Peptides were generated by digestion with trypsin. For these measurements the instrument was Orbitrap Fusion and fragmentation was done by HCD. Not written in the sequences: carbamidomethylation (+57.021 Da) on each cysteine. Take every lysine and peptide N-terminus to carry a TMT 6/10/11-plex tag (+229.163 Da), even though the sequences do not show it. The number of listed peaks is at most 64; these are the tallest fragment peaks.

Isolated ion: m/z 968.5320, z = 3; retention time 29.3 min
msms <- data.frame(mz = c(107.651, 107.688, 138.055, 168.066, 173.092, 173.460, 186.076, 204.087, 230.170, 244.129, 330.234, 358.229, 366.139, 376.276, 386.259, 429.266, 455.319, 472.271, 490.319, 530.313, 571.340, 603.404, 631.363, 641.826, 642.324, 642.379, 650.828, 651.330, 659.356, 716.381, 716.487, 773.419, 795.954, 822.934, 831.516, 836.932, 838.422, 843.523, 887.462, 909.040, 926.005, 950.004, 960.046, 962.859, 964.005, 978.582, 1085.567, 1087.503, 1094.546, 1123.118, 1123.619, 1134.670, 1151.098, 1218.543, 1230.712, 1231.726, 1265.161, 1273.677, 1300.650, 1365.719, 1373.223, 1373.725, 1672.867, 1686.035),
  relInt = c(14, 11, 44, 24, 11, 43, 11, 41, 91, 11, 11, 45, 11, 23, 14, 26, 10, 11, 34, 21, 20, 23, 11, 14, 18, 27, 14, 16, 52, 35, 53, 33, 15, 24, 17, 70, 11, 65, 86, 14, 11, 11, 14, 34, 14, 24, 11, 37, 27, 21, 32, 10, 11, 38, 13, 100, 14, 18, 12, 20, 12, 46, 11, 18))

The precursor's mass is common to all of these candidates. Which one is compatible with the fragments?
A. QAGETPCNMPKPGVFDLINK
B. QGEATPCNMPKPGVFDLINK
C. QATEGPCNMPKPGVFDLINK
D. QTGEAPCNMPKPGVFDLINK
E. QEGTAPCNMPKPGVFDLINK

Answer: C
Matched b and y ions: 21 for A, 20 for B, 24 for C, 20 for D and 20 for E.

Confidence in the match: almost certain, 99%
Fragment matches: {"376.276": "y1", "490.319": "y2", "603.404": "y3", "716.487": "y4", "831.516": "y5", "978.582": "y6", "1134.670": "y8", "1231.726": "y9", "1686.035": "y11", "843.523": "y11^2+", "909.040": "y12^2+", "1123.118": "y16^2+", "1273.677": "y19^2+", "358.229": "b1", "429.266": "b2", "530.313": "b3", "659.356": "b4", "716.381": "b5", "1087.503": "b8", "1218.543": "b9", "1672.867": "b11", "836.932": "b11^2+", "1094.546": "b16^2+", "1151.098": "b17^2+", "1265.161": "y19-NH3^2+", "642.324": "b4-NH3", "330.234": "a1", "631.363": "a4", "962.859": "p-NH3^3+", "173.092": "internal AT", "455.319": "internal PK", "230.170": "whole tag", "1123.619": "y16^2+ isotope"}